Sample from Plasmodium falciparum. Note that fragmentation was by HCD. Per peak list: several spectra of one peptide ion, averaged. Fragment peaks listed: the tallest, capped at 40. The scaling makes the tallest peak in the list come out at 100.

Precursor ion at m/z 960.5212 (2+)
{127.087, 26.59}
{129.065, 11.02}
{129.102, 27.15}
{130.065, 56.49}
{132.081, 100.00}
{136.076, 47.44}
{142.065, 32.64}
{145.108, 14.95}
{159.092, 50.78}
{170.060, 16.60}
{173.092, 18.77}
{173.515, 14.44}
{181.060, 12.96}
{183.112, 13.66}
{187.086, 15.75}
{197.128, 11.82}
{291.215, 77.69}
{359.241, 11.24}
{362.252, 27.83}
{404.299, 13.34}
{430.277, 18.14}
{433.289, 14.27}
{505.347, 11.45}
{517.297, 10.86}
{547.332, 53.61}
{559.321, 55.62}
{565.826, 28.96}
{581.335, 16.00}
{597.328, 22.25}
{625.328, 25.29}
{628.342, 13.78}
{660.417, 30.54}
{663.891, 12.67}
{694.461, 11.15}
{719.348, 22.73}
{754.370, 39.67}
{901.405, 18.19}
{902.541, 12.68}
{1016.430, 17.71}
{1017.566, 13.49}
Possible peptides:
1) (+144.10)-TIAEC(+57.02)LADELINAAK(+144.10): 99%
Molecular formula: C77[13C]6H142N20[15N]2O27S | Calculated mass: 1919.0277 Da | Intensity explained: 34%
Labelled peaks: y1 at 291.215, b4 at 559.321, y4 at 547.332, y5 at 660.417, y2 at 362.252, b5 at 719.348, b3 at 430.277, tag ion at 145.108, y3 at 433.289, y8 at 1017.566, y7 at 902.541, b2 at 359.241